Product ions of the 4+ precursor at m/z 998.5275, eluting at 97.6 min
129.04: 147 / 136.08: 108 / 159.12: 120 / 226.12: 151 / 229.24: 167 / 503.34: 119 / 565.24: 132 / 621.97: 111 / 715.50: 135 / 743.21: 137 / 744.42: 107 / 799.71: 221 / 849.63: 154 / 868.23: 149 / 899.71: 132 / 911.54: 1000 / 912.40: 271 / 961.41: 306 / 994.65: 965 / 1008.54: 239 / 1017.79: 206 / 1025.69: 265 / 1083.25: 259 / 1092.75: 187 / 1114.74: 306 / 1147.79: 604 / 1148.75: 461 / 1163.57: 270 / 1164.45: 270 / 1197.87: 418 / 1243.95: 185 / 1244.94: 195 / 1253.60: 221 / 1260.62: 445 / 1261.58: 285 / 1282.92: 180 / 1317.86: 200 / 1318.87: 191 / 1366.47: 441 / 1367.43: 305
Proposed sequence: GSIMLDREASSLPQLVEMIADHQIETGLLKPDLKDK 90%
Calculated mass: 3990.0806 Da; Matched intensity: 49%; From protein: Electrogenic sodium bicarbonate cotransporter 1 (Slc4a4, O88343); Neutral mass: 3990.081 Da; Stretches of unproven order: G1-L12, L15-V16, A20-D21, Q23-K30, P31-D32, L33-K36
Interpreted peaks: 911.54 [y24 3+], 1147.79 [y20 2+], 1260.62 [b12], 1366.47 [y24 2+], 1197.87 [b22 2+], 961.41 [y17 2+], 1083.25 [y19 2+], 1008.54 [y18-H2O 2+], 1253.60 [y22 2+], 799.71 [y14 2+ or b15 2+], 1017.79 [y18 2+], 1317.86 [y23 2+], 849.63 [b16 2+], 868.23 [y15 2+], 129.04 [y1-H2O], 715.50 [y6], 503.34 [y4]

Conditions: The biological source of the sample is Mus musculus. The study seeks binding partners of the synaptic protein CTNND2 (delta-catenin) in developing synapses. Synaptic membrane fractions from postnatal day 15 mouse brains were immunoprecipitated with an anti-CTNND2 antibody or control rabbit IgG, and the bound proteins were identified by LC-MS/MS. The proteins underwent trypsin digestion. Fragmentation was carried out by HCD, with Orbitrap Fusion as the instrument. Fragments were measured at unit resolution, so match them within 0.5 m/z.